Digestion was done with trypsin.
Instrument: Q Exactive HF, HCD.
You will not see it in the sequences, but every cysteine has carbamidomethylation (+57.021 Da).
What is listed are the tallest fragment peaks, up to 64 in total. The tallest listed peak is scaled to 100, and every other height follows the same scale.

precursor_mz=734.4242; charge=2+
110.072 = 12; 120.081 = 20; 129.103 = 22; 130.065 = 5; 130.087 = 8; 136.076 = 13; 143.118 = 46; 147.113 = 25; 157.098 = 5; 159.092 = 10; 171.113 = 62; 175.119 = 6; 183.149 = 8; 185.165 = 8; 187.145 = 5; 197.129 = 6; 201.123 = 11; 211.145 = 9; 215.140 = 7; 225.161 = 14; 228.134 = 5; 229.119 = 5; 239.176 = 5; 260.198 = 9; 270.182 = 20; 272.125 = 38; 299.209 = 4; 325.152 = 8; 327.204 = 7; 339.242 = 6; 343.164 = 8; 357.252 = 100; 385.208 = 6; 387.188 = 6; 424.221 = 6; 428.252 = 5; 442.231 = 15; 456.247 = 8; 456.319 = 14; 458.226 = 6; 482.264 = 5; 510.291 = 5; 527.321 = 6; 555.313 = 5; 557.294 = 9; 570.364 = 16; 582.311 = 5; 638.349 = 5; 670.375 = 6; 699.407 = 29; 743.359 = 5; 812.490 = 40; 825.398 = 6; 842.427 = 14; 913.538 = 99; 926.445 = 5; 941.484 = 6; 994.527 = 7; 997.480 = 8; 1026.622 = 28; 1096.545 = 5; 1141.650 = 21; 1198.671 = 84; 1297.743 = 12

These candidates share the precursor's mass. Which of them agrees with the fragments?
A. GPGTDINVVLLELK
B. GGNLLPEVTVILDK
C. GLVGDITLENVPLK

C, which is GLVGDITLENVPLK. Counting the matched b and y ions gives 2 for A, 1 for B and 17 for C.

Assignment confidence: almost certain
Annotated peaks:
* 129.10 = y1-H2O
* 130.09 = y1-NH3
* 143.12 = a2
* 147.11 = y1
* 157.10 = internal-VG
* 171.11 = b2
* 183.15 = internal-PL-CO
* 187.15 = internal-IT-CO
* 197.13 = internal-VP
* 201.12 = internal-DI-CO
* 211.15 = internal-PL
* 215.14 = internal-IT
* 229.12 = internal-DI
* 260.20 = y2
* 270.18 = b3
* 272.13 = internal-VGD
* 299.21 = a4
* 325.15 = internal-ENV-H2O
* 327.20 = b4
* 339.24 = y3-H2O
* 343.16 = internal-ENV
* 357.25 = y3
* 385.21 = internal-LVGD
* 387.19 = internal-GDIT
* 424.22 = b5-H2O
* 442.23 = b5
* 456.25 = internal-LENV
* 456.32 = y4
* 458.23 = internal-TLEN
* 527.32 = a6
* 555.31 = b6
* 570.36 = y5
* 638.35 = b7-H2O
* 699.41 = y6
* 812.49 = y7
* 913.54 = y8
* 994.53 = b10-H2O
* 1026.62 = y9
* 1141.65 = y10
* 1198.67 = y11
* 1297.74 = y12